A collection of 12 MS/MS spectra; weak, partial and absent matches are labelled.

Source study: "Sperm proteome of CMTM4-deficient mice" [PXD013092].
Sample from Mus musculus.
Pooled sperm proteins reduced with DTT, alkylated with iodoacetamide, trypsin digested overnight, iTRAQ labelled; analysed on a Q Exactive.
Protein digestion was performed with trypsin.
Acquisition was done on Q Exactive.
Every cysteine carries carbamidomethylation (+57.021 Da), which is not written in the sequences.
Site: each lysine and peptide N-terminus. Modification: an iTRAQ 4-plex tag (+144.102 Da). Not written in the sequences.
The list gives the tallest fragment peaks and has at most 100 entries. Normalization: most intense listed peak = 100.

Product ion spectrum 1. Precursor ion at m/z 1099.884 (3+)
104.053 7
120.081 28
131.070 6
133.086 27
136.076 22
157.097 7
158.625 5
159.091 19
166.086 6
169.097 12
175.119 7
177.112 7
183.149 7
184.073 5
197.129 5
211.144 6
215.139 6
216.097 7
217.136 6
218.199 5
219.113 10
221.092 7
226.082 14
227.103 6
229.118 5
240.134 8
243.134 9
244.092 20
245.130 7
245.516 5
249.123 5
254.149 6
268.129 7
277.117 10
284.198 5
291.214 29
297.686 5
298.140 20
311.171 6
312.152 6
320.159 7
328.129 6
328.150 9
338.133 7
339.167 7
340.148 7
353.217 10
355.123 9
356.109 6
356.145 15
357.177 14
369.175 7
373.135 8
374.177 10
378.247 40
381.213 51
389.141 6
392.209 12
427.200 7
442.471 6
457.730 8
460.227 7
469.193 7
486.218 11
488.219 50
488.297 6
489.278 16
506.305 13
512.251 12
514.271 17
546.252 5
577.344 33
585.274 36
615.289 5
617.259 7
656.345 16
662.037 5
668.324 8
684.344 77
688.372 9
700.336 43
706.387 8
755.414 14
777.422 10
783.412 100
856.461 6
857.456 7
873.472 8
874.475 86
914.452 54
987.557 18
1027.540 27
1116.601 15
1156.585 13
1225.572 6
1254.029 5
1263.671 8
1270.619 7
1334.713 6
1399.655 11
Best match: DNNPVVMLENELMYGVAFELPAEAQSK selected as M+1
Confidence: high, 99%
Theoretical neutral mass: 3295.6348 Da
Species: Mus musculus
Assigned peaks: y1+ 291.214, y2+ 378.247, y3+ 506.305, y4+ 577.344, y5+ 706.387, y6+ 777.422, y7+ 874.475, y8+ 987.557, y9+ 1116.601, y10+ 1263.671, y11+ 1334.713, b2+ 374.177, b3+ 488.219, b4+ 585.274, b5+ 684.344, b6+ 783.412, b7+ 914.452, b8+ 1027.540, b9+ 1156.585, b10+ 1270.619, b11+ 1399.655, y3-H2O+ 488.297, y3-NH3+ 489.278, y5-H2O+ 688.372, y7-H2O+ 856.461, y7-NH3+ 857.456, a3+ 460.227, a5+ 656.345, a6+ 755.414, GV internal 157.097, PA internal 169.097, LP-CO internal 183.149, PV internal 197.129, LP internal 211.144, LE-CO internal 215.139, QS internal 216.097, ML-CO internal 217.136, AF internal 219.113, YG internal 221.092, EN-H2O internal 226.082, LE internal 243.134, EN internal 244.092, ML internal 245.130, FE-CO internal 249.123, FE internal 277.117, PAE internal 298.140, NPV internal 311.171, YGV internal 320.159, LEN-H2O internal 339.167, ENE-H2O internal 355.123, LEN internal 357.177, PAEA internal 369.175, ENE internal 373.135, LENE internal 486.218, immonium M 104.053, immonium F 120.081, immonium Y 136.076

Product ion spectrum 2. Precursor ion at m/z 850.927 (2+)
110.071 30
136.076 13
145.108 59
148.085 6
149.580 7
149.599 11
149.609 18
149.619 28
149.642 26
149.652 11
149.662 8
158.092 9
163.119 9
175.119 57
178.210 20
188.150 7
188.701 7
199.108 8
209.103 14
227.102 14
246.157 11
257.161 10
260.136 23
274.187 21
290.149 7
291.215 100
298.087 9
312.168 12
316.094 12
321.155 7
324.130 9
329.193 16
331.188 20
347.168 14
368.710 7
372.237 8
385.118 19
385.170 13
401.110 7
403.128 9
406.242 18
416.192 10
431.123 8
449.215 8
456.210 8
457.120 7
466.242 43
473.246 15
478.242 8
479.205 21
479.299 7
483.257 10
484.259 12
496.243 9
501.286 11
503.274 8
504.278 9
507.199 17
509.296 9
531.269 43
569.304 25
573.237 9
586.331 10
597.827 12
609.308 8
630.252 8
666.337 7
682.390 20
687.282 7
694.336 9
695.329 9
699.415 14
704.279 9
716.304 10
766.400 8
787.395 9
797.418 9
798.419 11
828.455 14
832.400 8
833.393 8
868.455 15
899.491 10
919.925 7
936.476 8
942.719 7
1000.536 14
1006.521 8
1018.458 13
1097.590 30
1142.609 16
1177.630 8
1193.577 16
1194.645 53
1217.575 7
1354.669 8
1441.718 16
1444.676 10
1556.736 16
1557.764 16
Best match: N(+0.98)SCPPTAELLGSPGR
Confidence: high, 99%
Theoretical neutral mass: 1699.8321 Da
Species: Mus musculus
Assigned peaks: y1+ 175.119, y3+ 329.193, y5+ 473.246, y6+ 586.331, y7+ 699.415, y8+ 828.455, y9+ 899.491, y10+ 1000.536, y11+ 1097.590, y12+ 1194.645, y12++ 597.827, y13+ 1354.669, y14+ 1441.718, b1+ 260.136, b2+ 347.168, b3+ 507.199, y1-NH3+ 158.092, y3-NH3+ 312.168, y6-NH3+ 569.304, y7-NH3+ 682.390, y12-NH3+ 1177.630, a3+ 479.205, PPTAE internal 496.243, intact tag 145.108

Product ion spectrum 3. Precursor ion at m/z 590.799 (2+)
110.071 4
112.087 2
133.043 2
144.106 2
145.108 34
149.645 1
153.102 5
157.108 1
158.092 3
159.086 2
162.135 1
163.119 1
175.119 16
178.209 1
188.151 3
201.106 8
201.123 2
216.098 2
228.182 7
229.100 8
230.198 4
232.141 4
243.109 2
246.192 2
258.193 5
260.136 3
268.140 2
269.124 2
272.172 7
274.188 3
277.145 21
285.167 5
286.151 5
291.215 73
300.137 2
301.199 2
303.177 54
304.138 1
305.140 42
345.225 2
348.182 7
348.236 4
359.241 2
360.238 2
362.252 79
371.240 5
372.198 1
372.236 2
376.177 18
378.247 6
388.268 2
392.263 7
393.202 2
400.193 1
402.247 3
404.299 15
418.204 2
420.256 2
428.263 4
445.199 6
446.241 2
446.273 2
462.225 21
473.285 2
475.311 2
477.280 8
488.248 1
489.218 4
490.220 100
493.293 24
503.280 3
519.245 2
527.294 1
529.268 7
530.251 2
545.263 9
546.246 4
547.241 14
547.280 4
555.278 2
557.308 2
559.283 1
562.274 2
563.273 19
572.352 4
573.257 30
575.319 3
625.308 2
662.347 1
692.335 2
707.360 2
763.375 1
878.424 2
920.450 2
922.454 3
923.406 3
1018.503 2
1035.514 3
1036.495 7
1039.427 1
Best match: LTSESTN(+0.98)QR
Confidence: fairly high, 90%
Theoretical neutral mass: 1179.5853 Da
Species: Mus musculus
Assigned peaks: y1+ 175.119, y2+ 303.177, y3+ 418.204, y8+ 923.406, b1+ 258.193, b2+ 359.241, b3+ 446.273, b4+ 575.319, b5+ 662.347, b7+ 878.424, y1-H2O+ 157.108, y1-NH3+ 158.092, y2-H2O+ 285.167, y2-NH3+ 286.151, y3-H2O+ 400.193, b3-H2O+ 428.263, b4-H2O+ 557.308, a1+ 230.198, immonium R-NH3 112.087, intact tag 145.108

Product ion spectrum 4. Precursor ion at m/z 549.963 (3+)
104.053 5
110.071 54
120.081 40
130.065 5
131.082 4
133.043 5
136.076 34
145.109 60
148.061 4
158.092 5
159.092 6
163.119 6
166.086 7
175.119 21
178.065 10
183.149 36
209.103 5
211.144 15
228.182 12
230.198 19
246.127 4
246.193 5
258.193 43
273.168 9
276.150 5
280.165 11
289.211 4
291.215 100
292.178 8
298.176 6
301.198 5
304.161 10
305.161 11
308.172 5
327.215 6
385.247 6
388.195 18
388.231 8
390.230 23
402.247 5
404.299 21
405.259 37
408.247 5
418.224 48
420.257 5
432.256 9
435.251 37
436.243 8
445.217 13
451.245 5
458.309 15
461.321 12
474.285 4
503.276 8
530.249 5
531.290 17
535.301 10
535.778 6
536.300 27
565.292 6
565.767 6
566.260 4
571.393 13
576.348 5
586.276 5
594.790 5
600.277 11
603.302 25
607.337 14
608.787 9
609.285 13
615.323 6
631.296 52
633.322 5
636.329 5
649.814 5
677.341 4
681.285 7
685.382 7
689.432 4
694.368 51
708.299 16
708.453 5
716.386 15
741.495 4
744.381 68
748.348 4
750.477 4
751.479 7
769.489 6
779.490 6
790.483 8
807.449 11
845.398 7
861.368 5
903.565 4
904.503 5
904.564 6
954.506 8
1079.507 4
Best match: QN(+0.98)GWLPISAMNK
Confidence: high, 99%
Theoretical neutral mass: 1646.8694 Da
Species: Mus musculus
Assigned peaks: y1+ 291.215, y2+ 405.259, y3+ 536.300, y4+ 607.337, y5+ 694.368, y6+ 807.449, y7+ 904.503, b1+ 273.168, b2+ 388.195, b3+ 445.217, b4+ 631.296, b5+ 744.381, y2-NH3+ 388.231, y5-NH3+ 677.341, a4+ 603.302, a5+ 716.386, PIS-H2O internal 280.165, PIS internal 298.176, immonium M 104.053, immonium W 159.092, intact tag 145.109

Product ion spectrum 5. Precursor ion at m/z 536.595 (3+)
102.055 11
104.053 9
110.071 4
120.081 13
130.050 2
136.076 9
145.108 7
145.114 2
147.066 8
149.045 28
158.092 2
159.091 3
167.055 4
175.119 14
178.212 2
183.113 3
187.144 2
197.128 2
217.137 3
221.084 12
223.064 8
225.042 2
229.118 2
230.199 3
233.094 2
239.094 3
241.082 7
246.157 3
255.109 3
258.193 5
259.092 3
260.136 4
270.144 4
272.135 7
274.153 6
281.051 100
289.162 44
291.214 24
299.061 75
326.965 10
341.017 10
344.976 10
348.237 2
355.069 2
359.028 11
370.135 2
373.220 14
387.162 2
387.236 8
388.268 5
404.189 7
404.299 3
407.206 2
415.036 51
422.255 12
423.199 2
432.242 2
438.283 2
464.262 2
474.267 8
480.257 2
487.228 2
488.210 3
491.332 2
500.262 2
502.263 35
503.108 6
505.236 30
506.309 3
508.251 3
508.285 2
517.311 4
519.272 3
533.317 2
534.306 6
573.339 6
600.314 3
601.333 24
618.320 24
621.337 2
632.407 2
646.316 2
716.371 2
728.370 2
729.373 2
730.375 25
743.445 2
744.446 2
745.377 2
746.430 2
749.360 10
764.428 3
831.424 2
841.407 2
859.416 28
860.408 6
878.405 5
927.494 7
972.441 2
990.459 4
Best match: IDEVEEMLTN(+0.98)NR
Confidence: high, 99%
Theoretical neutral mass: 1606.7630 Da
Species: Mus musculus
Assigned peaks: y1+ 175.119, y2+ 289.162, y3+ 404.189, y4+ 505.236, y5+ 618.320, y6+ 749.360, y7+ 878.405, b1+ 258.193, b2+ 373.220, b3+ 502.263, b4+ 601.333, b5+ 730.375, b6+ 859.416, b7+ 990.459, y1-NH3+ 158.092, y2-NH3+ 272.135, y3-NH3+ 387.162, y4-H2O+ 487.228, y4-NH3+ 488.210, y5-H2O+ 600.314, b6-H2O+ 841.407, b7-H2O+ 972.441, a1+ 230.199, a3+ 474.267, a4+ 573.339, a6+ 831.424, immonium E 102.055, immonium M 104.053, intact tag 145.108

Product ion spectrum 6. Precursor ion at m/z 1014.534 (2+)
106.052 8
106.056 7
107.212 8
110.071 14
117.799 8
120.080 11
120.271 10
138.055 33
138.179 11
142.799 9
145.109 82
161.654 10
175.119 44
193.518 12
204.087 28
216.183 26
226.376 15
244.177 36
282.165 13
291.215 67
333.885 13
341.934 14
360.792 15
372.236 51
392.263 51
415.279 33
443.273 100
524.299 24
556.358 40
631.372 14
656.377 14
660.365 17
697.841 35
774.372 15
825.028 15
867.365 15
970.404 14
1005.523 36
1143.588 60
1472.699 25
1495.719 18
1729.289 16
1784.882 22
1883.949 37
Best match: VAGALAEEGMGLEEITK with a sodium ion in place of a proton (+21.982 Da); the site is not settled
Confidence: fairly high, 90%
Species: Mus musculus
Assigned peaks: y1+ 291.215, y2+ 392.263, y4+ 656.377, y9+ 1143.588, y12+ 1472.699, y16+ 1784.882, b1+ 244.177, b3+ 372.236, b4+ 443.273, b5+ 556.358, a1+ 216.183, a4+ 415.279, prec-H2O++ 1005.523, intact tag 145.109

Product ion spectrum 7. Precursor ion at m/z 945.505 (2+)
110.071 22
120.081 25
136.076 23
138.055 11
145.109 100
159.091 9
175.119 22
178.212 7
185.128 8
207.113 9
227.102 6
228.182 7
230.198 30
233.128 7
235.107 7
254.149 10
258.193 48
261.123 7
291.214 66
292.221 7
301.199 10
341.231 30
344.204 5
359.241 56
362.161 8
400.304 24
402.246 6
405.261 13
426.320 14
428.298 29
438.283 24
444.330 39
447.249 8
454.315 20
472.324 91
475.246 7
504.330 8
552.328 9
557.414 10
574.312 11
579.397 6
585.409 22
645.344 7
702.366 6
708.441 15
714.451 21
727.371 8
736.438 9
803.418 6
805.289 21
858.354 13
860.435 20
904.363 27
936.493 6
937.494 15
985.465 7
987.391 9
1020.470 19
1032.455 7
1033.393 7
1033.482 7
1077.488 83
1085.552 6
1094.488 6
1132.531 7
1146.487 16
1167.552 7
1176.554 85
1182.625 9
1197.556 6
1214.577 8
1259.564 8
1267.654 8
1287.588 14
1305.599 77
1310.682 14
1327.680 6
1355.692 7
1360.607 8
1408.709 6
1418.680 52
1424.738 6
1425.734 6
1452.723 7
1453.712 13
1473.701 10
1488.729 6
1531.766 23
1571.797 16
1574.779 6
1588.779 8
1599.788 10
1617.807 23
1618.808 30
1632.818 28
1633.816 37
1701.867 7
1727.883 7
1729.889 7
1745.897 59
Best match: none found

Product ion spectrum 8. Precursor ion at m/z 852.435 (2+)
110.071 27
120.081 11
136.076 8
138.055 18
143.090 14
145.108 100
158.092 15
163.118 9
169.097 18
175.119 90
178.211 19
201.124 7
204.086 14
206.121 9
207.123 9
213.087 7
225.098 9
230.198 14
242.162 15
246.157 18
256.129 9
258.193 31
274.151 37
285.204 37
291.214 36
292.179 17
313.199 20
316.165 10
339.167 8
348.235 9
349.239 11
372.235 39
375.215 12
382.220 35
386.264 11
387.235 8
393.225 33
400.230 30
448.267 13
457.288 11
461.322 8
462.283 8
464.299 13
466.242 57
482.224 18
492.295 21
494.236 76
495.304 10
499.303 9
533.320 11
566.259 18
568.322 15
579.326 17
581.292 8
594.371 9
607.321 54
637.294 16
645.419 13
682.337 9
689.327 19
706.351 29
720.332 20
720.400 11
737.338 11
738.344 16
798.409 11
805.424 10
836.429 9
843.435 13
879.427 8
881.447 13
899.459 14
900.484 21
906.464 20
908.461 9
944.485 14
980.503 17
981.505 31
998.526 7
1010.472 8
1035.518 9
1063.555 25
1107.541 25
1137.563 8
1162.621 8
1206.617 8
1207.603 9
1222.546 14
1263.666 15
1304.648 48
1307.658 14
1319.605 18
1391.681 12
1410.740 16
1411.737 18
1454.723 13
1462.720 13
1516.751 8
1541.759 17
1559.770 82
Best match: PASPATETVPAFSER
Confidence: high, 99%
Theoretical neutral mass: 1702.8648 Da
Species: Mus musculus
Assigned peaks: y1+ 175.119, y6+ 706.351, y7+ 805.424, y8+ 906.464, y9+ 1035.518, y11+ 1207.603, y12+ 1304.648, y13+ 1391.681, y14+ 1462.720, b1+ 242.162, b2+ 313.199, b3+ 400.230, b5+ 568.322, b7+ 798.409, b8+ 899.459, b9+ 998.526, y1-NH3+ 158.092, y6-NH3+ 689.327, b3-H2O+ 382.220, b8-H2O+ 881.447, a2+ 285.204, a3+ 372.235, prec-H2O++ 843.435, ASP internal 256.129, PAF internal 316.165, immonium F 120.081, intact tag 145.108

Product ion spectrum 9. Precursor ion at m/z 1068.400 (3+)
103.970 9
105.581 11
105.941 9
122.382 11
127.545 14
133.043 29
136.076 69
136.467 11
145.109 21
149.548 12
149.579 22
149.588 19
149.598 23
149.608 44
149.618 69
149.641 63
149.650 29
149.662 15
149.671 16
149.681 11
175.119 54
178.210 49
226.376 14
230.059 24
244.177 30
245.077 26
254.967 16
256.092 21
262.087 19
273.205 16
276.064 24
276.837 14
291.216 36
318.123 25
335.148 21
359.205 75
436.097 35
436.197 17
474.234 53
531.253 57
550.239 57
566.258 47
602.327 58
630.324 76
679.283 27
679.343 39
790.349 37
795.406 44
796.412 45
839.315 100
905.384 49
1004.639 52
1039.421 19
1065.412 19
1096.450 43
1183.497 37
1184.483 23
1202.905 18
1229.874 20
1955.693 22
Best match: VN(+0.98)DGVCDCCDGTDEYNSGTVCENTCR selected as M+1
Confidence: fairly high, 90%
Theoretical neutral mass: 3201.1808 Da
Species: Mus musculus
Assigned peaks: y1+ 175.119, y2+ 335.148, y3+ 436.197, y4+ 550.239, y5+ 679.283, y6+ 839.315, y8+ 1039.421, y9+ 1096.450, y10+ 1183.497, b1+ 244.177, b2+ 359.205, b3+ 474.234, b4+ 531.253, b5+ 630.324, b6+ 790.349, b7+ 905.384, b8+ 1065.412, y2-NH3+ 318.123, a5+ 602.327, DE internal 245.077, TC internal 262.087, CD internal 276.064, CDC internal 436.097, immonium C(cam) 133.043, immonium Y 136.076, intact tag 145.109

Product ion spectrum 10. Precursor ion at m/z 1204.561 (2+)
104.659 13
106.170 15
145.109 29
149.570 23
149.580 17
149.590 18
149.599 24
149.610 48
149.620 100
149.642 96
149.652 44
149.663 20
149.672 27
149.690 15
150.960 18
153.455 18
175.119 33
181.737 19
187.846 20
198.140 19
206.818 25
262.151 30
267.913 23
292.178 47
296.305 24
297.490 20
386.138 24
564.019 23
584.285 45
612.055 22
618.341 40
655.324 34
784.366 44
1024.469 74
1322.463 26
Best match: FYEAELEELDFQGATEESR selected as M+1
Confidence: fairly high, 90%
Theoretical neutral mass: 2406.0985 Da
Assigned peaks: y1+ 175.119, y2+ 262.151, y9+ 1024.469, b1+ 292.178, b3+ 584.285, b4+ 655.324, b5+ 784.366, intact tag 145.109

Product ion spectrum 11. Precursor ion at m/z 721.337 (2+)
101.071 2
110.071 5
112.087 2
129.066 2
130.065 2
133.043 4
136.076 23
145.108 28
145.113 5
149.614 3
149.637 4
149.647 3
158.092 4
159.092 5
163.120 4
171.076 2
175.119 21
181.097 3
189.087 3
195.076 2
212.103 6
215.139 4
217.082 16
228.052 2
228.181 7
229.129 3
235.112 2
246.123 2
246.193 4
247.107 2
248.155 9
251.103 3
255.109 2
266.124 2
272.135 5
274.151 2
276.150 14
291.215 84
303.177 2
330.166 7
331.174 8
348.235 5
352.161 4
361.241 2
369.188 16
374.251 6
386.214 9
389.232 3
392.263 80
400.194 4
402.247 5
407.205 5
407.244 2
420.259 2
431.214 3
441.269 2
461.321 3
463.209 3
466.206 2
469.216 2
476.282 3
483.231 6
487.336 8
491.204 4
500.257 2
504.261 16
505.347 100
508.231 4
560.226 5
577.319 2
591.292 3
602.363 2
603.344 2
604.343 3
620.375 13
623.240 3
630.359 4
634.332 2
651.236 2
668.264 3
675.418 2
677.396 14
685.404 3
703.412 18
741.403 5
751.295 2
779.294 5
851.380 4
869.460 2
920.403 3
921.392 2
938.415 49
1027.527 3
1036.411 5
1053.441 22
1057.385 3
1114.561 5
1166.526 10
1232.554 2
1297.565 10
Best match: MLN(+0.98)SMGYNPNR
Confidence: high, 99%
Theoretical neutral mass: 1440.6612 Da
Species: Mus musculus
Assigned peaks: y1+ 175.119, y3+ 386.214, y4+ 500.257, y7+ 851.380, y8+ 938.415, y9+ 1053.441, y10+ 1166.526, b1+ 276.150, b2+ 389.232, b3+ 504.261, b4+ 591.292, y1-NH3+ 158.092, y2-NH3+ 272.135, y3-NH3+ 369.188, y4-NH3+ 483.231, y6-NH3++ 352.161, y8-H2O+ 920.403, y8-NH3+ 921.392, y9-NH3+ 1036.411, a1+ 248.155, a2+ 361.241, immonium R-NH3 112.087, immonium Y 136.076, intact tag 145.108

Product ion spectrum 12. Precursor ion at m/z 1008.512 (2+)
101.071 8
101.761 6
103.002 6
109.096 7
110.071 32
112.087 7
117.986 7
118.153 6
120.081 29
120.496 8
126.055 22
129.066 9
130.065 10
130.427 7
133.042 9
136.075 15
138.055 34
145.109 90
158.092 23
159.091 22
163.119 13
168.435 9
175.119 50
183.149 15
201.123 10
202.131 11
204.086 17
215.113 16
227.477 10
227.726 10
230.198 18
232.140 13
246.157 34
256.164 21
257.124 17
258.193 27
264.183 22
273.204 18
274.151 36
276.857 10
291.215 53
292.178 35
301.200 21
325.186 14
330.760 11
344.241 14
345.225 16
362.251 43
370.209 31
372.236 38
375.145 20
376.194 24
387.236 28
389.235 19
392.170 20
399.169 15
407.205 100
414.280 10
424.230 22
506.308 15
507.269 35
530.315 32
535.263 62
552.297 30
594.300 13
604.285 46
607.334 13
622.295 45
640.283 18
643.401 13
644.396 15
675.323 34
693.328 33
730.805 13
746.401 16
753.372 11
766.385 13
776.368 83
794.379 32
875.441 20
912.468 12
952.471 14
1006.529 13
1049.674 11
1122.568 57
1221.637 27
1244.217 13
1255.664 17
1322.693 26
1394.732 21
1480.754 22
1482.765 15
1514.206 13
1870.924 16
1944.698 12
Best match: FDQSATVLGAQIFTCGR selected as M+1
Confidence: high, 99%
Theoretical neutral mass: 2014.0064 Da
Species: Mus musculus
Assigned peaks: y1+ 175.119, y2+ 232.140, y3+ 392.170, y5+ 640.283, y6+ 753.372, y8+ 952.471, y10+ 1122.568, y11+ 1221.637, y12+ 1322.693, y14+ 1480.754, b1+ 292.178, b2+ 407.205, b3+ 535.263, b4+ 622.295, b5+ 693.328, b6+ 794.379, b8+ 1006.529, y1-NH3+ 158.092, y2-NH3+ 215.113, y3-NH3+ 375.145, b4-H2O+ 604.285, b5-H2O+ 675.323, b6-H2O+ 776.368, b7-H2O+ 875.441, a1+ 264.183, a3+ 507.269, a4+ 594.300, a6+ 766.385, GA internal 129.066, TV internal 201.123, GAQ internal 257.124, LGAQ internal 370.209, immonium Q 101.071, immonium R-NH3 112.087, immonium F 120.081, immonium C(cam) 133.042, intact tag 145.109